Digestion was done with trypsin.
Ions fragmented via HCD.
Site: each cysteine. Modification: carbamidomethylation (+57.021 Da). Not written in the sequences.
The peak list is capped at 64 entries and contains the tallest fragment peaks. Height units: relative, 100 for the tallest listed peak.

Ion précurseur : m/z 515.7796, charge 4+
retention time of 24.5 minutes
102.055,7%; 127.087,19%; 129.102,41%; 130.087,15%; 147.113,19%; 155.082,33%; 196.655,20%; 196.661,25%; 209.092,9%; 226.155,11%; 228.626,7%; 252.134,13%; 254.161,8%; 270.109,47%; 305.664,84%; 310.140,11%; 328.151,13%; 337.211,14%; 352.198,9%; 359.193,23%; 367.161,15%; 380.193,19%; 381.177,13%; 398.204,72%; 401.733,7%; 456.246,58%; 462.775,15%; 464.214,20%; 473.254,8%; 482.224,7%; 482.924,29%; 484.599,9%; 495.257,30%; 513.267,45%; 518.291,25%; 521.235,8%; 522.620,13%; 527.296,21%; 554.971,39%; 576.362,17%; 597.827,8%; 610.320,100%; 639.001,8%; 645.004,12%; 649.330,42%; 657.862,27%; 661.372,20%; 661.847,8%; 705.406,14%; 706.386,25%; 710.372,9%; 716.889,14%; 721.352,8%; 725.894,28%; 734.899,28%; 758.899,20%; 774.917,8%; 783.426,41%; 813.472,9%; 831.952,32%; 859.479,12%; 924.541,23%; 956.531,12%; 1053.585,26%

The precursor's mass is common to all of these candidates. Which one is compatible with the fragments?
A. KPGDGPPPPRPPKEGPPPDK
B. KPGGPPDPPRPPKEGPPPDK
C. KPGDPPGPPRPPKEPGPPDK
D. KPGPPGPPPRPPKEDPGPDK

Option C. The number of matched b and y ions is 15 for A, 12 for B, 20 for C and 4 for D.

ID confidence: very high
Interpreted peaks:
* 102.06 = E immonium
* 127.09 = int. PG-CO
* 129.10 = y1-H2O
* 130.09 = y1-NH3
* 147.11 = y1
* 155.08 = int. PG
* 226.16 = b2
* 228.63 = y4(2+)
* 252.13 = int. PPG
* 254.16 = int. PR
* 270.11 = int. PGD
* 305.66 = y6(2+)
* 310.14 = int. DPP
* 359.19 = y3
* 367.16 = int. PGDP
* 380.19 = b4-H2O
* 381.18 = b4-NH3
* 398.20 = b4
* 456.25 = y4
* 464.21 = int. PGDPP
* 495.26 = b5
* 513.27 = y5
* 521.24 = int. PGDPPG
* 522.62 = y15(3+)
* 554.97 = y16(3+)
* 576.36 = int. PRPPK
* 610.32 = y6
* 649.33 = b7
* 657.86 = y12(2+)
* 661.37 = b13(2+)
* 705.41 = int. PRPPKE
* 706.39 = y13(2+)
* 716.89 = b14-H2O(2+)
* 721.35 = y7-H2O
* 725.89 = b14(2+)
* 734.90 = y14(2+)
* 774.92 = y15-NH3(2+)
* 783.43 = y15(2+)
* 831.95 = y16(2+)